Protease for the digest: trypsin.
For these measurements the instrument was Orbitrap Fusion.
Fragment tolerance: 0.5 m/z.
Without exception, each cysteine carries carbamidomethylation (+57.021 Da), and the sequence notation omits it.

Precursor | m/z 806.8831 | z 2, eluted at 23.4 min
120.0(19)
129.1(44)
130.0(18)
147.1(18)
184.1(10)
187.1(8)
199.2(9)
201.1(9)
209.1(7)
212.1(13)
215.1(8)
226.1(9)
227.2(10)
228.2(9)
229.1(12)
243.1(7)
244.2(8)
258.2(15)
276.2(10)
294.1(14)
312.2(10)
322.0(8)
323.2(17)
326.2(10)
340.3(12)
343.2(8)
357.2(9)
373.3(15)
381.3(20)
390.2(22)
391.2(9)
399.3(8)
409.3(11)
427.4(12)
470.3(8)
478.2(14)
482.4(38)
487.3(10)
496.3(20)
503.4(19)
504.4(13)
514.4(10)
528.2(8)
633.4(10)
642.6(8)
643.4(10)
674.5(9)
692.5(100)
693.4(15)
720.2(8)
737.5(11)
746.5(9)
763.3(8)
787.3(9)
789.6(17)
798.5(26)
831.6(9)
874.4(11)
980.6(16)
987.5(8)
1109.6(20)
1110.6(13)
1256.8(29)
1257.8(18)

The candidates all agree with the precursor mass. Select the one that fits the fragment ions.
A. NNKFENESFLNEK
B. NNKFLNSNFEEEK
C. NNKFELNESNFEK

A
Matched fragment ions of the b and y series: 14 for A, 9 for B and 12 for C.

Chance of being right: 0.99
Fragment annotation: {"129.1": "y1-H2O", "482.4": "b8²⁺", "1256.8": "y10", "390.2": "y3", "1109.6": "y9", "120.0": "F immonium", "503.4": "y4", "147.1": "y1", "1257.8": "y10+i", "980.6": "y8", "258.2": "y2-H2O", "373.3": "y3-NH3", "212.1": "b2-NH3", "504.4": "b4", "340.3": "b3-NH3", "229.1": "b2", "737.5": "y6", "633.4": "b5", "487.3": "b4-NH3", "276.2": "y2", "201.1": "a2", "357.2": "b3"}